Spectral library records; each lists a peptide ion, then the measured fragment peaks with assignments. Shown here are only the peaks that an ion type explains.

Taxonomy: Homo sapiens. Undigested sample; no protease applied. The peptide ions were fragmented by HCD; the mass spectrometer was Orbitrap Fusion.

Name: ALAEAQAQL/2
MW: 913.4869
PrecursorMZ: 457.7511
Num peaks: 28
84.044 38 immonium E-H2O
86.096 100 immonium L/I
101.071 26 immonium Q
132.102 39 y1
157.133 39 a2
173.092 5 internal AE-CO
183.076 9 internal AE-H2O
185.128 38 b2
200.103 23 internal AQ
201.087 16 internal AE
242.150 11 y2-H2O
243.134 12 y2-NH3
254.114 4 internal AEA-H2O
256.166 12 b3
260.160 6 y2
271.140 6 internal AQA
272.124 10 internal AEA
314.171 9 y3-NH3
331.198 8 y3
385.209 11 b4
400.183 6 internal AEAQ
530.291 5 y5
567.278 4 b6-NH3
584.305 15 b6
655.341 10 b7
659.337 5 y6
730.374 7 y7
783.400 17 b8
Confidence: near certain

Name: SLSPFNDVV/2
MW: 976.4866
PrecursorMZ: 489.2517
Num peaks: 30
86.096 69 immonium L/I
87.055 10 immonium N
88.039 9 immonium D
118.086 100 y1
120.081 44 immonium F
157.097 8 internal SP-CO
173.129 78 a2
185.092 10 internal SP
201.124 44 b2
217.134 28 internal PF-CO
217.155 6 y2
230.078 7 internal ND
245.129 13 internal PF
288.156 16 b3
314.151 8 internal SPF-H2O
329.146 5 internal NDV
332.161 6 internal SPF
359.172 19 internal PFN
377.146 9 internal FND
474.199 62 internal PFND
532.278 5 b5
573.267 10 internal PFNDV
646.321 5 b6
690.347 13 y6
743.338 12 b7-H2O
744.327 5 b7-NH3
761.347 70 b7
777.378 17 y7
842.405 19 b8-H2O
860.415 46 b8
Confidence: near certain

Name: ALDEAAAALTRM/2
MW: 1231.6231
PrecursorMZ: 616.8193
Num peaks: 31
86.096 82 immonium L/I
143.081 8 internal AA
157.133 65 a2
185.128 40 b2
201.123 13 internal LD-CO
214.118 12 internal AAA
217.082 13 internal DE-CO
229.118 11 internal LD
245.077 26 internal DE
300.156 30 b3
306.159 17 y2
316.114 33 internal DEA
387.151 16 internal DEAA
407.207 26 y3
429.198 12 b4
500.234 14 b5
520.290 48 y4
533.288 71 b11-H2O++
542.294 60 b11++
571.273 17 b6
591.329 64 y5
642.309 23 b7
662.365 87 y6
713.347 25 b8
733.402 100 y7
804.439 58 y8
826.431 13 b9
927.475 9 b10
933.483 31 y9
1048.508 76 y10
1083.575 11 b11
Confidence: near certain